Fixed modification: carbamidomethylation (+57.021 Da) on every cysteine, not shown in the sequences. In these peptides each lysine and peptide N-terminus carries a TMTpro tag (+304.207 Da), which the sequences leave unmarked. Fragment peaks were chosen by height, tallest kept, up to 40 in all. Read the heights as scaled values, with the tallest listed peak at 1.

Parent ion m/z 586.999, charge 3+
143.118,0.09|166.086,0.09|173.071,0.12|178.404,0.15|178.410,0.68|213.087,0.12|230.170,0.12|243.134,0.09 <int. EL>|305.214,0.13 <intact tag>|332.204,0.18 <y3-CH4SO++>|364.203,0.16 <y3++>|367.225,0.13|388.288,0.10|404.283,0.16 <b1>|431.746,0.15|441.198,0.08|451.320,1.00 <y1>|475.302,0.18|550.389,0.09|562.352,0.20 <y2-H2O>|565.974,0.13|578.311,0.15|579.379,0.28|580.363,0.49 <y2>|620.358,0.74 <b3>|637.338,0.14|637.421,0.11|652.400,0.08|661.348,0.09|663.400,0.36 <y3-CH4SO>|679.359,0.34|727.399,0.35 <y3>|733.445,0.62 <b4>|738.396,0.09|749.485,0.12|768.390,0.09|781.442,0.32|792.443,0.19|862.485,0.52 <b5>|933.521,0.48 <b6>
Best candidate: VSELEAVM(ox)EK (firm, 99%)
Modifications: oxidation on M8
Calculated mass: 1757.9730 Da
Intensity explained: 56%
Cleavages seen: 8 of 9
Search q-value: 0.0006
From protein: Epidermal growth factor receptor kinase substrate 8-like protein 1 (EPS8L1, Q8TE68)
Location: 700-709
Order not shown by the fragments: S2-E3

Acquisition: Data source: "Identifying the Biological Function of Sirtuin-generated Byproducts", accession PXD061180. Material from Homo sapiens was analysed. Sample details: strain: HCT116; material: cell lysate; extract: soluble fraction after 48-58 °C heat gradient; multiplexed treatments: water control, O-acetyl-ADP-ribose, ADP-ribose, nicotinamide, NAD, AMP (1 mM each). The peptides result from digestion with trypsin. Spectra were acquired by HCD fragmentation; the instrument was Orbitrap Fusion Lumos.